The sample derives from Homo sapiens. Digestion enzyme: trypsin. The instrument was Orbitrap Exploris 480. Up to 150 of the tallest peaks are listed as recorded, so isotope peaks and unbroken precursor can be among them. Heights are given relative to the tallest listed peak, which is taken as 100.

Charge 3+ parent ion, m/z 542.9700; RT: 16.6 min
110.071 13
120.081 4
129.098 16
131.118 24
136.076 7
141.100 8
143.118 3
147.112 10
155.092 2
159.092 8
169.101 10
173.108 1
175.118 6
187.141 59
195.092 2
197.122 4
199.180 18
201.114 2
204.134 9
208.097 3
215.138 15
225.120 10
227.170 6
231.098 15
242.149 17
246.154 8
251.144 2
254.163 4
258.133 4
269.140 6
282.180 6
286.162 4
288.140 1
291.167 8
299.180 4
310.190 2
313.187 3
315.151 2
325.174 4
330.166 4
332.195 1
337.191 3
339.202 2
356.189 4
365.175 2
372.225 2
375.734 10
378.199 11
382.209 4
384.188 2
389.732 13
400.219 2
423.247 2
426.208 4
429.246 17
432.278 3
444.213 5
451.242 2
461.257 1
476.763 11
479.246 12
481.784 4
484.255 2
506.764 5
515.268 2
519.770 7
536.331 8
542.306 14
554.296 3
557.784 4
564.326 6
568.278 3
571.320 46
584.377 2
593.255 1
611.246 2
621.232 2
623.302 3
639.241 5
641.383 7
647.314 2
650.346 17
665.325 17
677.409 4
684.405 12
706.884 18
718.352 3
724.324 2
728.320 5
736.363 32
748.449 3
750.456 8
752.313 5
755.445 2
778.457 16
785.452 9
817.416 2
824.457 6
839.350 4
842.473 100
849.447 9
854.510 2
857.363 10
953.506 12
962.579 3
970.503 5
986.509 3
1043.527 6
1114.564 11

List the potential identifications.
#1 TLLK[Carbamidomethyl]AGHIAWTSSGK 90%

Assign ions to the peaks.
m/z 147.112: y1
m/z 204.134: y2
m/z 291.167: y3
m/z 378.199: y4
m/z 479.246: y5
m/z 665.325: y6
m/z 736.363: y7
m/z 849.447: y8
m/z 986.509: y9
m/z 1043.527: y10
m/z 1114.564: y11
m/z 557.784: y11²⁺
m/z 650.346: y12²⁺
m/z 706.884: y13²⁺
m/z 215.138: b2
m/z 584.377: b5
m/z 778.457: b7
m/z 389.732: b7²⁺
m/z 962.579: b9
m/z 647.314: y6-H2O
m/z 718.352: y7-H2O
m/z 451.242: int. K[Carbamidomethyl]AGH
m/z 110.071: imm. H
m/z 159.092: imm. W